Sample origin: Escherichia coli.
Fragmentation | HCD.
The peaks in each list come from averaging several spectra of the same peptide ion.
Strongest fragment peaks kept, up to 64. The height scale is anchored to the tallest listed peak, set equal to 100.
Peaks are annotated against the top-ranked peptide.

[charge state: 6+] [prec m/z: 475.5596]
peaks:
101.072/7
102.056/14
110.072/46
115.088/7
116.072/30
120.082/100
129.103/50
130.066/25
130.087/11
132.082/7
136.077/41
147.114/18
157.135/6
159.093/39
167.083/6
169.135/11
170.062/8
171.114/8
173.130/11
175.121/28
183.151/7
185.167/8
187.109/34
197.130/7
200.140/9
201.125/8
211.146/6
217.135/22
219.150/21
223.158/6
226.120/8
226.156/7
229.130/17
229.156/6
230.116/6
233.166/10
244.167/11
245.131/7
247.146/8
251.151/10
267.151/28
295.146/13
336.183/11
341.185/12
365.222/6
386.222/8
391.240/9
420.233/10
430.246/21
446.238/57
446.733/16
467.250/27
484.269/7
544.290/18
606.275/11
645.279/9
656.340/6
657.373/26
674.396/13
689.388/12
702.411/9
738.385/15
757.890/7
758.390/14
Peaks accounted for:
* 101.07 = imm(Q)
* 102.06 = imm(E)
* 110.07 = imm(H)
* 120.08 = imm(F)
* 129.10 = y1-H2O
* 130.09 = y1-NH3
* 136.08 = imm(Y)
* 147.11 = y1
* 159.09 = imm(W)
* 187.11 = y4 3+
* 386.22 = y6-NH3 2+
* 645.28 = b10 2+
Call: TSEELHHYYEIVWDEEQTHKFK (tentative, 60%)